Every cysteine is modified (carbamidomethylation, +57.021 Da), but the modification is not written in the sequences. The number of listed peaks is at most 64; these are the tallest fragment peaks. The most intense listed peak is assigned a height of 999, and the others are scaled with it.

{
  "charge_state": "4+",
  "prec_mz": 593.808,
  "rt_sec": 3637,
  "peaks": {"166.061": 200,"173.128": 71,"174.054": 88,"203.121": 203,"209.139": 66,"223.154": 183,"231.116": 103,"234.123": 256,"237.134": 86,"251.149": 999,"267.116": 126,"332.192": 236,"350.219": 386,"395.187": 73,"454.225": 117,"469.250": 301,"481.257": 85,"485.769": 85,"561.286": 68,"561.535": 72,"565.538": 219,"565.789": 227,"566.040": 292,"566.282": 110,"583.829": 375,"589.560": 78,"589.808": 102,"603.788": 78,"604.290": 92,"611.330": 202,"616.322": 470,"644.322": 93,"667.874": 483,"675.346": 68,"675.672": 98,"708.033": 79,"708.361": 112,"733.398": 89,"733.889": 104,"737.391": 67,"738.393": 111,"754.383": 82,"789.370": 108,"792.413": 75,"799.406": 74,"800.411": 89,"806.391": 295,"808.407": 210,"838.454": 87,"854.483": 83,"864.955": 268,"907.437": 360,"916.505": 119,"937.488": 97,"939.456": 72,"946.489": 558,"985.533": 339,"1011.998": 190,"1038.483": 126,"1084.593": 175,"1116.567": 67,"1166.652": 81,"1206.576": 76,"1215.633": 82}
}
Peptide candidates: {"LHVMYIGRPVPAMTW[Trp->Kynurenin]FHGQK": "90%"}
PTMs: oxidation to kynurenine on W15; Formula: C110H166N30O25S2; Theoretical neutral mass: 2371.2082 Da; Explained intensity: 74%; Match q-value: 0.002; Neutral mass: 2371.203 Da
Fragment ions: 332.192 y3 +GQK; 469.250 y4 +H; 616.322 y5 +F; 806.391 y6 +W[Trp->Kynurenin]; 907.437 y7 +T; 454.225 y7(2+); 1038.483 y8 +M; 1206.576 y10 +PA; 603.788 y10(2+); 808.407 y14(2+); 864.955 y15(2+) +I; 946.489 y16(2+) +Y; 1011.998 y17(2+) +M; 708.033 y18(3+) +V; 565.538 y19(4+) +H; 251.149 b2 +LH; 350.219 b3 +V; 481.257 b4 +M; 644.322 b5 +Y; 485.769 b8(2+) +IGR; 1166.652 b10 +PV; 583.829 b10(2+); 667.874 b12(2+) +PA; 733.398 b13(2+) +M; 789.370 y6-NH3; 395.187 y6-NH3(2+); 799.406 y14-H2O(2+); 937.488 y16-H2O(2+); 223.154 a2; 589.560 p-NH3(4+); 203.121 int(VM-CO); 209.139 int(HV-CO); 231.116 int(VM); 237.134 int(HV); 565.789 y19(4+) isotope; 566.040 y19(4+) 2nd isotope; 589.808 p-NH3(4+) isotope; 604.290 y10(2+) isotope; 708.361 y18(3+) isotope

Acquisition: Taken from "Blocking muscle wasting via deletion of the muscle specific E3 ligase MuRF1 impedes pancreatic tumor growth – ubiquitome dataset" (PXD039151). Sample organism: Mus musculus. The study asks whether the muscle-specific E3 ubiquitin ligase MuRF1 is required for muscle wasting caused by pancreatic cancer. Wild-type and MuRF1 knockout mice received orthotopic KPC pancreatic tumor cells or saline (sham), and tibialis anterior muscles were collected over tumor progression. This dataset covers the ubiquitinome, measured on pooled muscle samples per group. Sample conditions: material: tibialis anterior muscle (pooled); extract: diGly (K-ε-GG) ubiquitin remnant peptide enrichment. Digestion of the proteins employed trypsin. Mass spectrometer Orbitrap Fusion Lumos, fragmentation HCD.